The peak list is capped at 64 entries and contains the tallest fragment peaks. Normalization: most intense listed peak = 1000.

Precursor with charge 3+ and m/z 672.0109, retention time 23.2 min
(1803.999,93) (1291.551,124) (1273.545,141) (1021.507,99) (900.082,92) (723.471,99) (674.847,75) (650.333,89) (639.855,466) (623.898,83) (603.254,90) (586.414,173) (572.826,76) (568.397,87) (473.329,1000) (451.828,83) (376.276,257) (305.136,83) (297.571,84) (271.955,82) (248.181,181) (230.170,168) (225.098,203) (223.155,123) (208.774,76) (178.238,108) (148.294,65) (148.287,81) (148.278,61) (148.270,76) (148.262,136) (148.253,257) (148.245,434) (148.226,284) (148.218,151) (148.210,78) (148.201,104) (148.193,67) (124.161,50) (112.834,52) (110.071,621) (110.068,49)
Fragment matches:
ion	m/z
y1 +K[TMT6plex]	376.276
y2 +P	473.329
y3 +L	586.414
y4 +H	723.471
b2 +HS	225.098
b5 +QSY	603.254
b12	1291.551
b12-H2O	1273.545
H immonium	110.071
tag ion	230.170
Candidates, best first:
#1 HSQSYSLSEGSQHLPK[TMT6plex], probability 90%
Mods: a TMT 6/10/11-plex tag on K16 | Backbone bonds with an ion: 6 of 15 | Protein match: Annexin (ANXA13, A0ABI7YC11) | Residues: 5-20 | Species: Felis catus | Measured neutral mass: 2013.011 Da | Residues the ladder does not order: H1-S2, Q3-Y5, S6-Q12

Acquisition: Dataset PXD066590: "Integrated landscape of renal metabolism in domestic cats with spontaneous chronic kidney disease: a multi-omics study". The sample analysed here came from Felis catus. Recorded for this sample: material: kidney medulla. Digestion was done with trypsin. Mass spectrometer used: Orbitrap Fusion Lumos.